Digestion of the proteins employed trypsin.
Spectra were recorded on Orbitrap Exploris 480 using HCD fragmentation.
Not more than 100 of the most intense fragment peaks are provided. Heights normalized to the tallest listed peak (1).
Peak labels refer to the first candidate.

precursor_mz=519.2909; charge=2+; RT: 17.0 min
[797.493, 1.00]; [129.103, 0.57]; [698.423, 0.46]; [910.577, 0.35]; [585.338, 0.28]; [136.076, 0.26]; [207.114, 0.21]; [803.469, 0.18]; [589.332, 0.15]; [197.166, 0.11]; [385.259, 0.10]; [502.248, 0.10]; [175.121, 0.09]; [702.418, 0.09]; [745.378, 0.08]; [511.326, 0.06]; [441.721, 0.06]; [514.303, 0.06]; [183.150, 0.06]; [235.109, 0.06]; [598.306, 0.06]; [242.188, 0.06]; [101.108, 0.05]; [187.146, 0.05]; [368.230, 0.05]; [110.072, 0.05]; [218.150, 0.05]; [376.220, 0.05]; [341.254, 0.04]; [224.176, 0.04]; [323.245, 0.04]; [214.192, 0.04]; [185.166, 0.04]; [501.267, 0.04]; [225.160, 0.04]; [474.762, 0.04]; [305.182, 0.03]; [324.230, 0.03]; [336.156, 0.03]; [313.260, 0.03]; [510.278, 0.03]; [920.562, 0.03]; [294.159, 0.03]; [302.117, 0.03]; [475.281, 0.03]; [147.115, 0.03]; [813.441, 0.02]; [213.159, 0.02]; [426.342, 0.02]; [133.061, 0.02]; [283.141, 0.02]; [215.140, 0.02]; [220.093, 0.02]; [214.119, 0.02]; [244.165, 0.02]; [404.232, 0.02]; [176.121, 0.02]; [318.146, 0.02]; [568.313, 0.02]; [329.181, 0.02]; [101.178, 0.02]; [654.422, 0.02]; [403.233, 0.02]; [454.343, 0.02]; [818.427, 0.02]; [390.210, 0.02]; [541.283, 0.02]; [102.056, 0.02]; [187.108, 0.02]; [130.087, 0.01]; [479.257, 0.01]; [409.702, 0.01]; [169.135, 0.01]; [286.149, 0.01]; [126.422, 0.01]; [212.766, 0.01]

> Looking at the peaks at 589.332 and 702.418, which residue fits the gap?
Observed difference: 113.086. Matching residue: leucine or isoleucine (L/I). Residue mass: 113.084.

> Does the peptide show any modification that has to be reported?
Nope.

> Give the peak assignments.
147.115 = y(1), 218.150 = y(2), 305.182 = y(3), 376.220 = y(4), 589.332 = y(6), 702.418 = y(7), 803.469 = y(8), 235.109 = b(2), 336.156 = b(3), 129.103 = y(1)-H2O, 130.087 = y(1)-NH3, 474.762 = y(9)-H2O²⁺, 318.146 = b(3)-H2O, 207.114 = a(2), 510.278 = precursor-H2O²⁺, 329.181 = int TIN, 101.108 = imm. K, 136.076 = imm. Y

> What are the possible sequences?
AYTINVASAK (confident)
Probably mixed in: KIVLAEPIR (2+), giving 175.121 = y(1), 242.188 = b(2), 341.254 = b(3), 385.259 = y(3), 454.343 = b(4), 514.303 = y(4), 585.338 = y(5), 654.422 = b(6), 698.423 = y(6), 797.493 = y(7), 910.577 = y(8)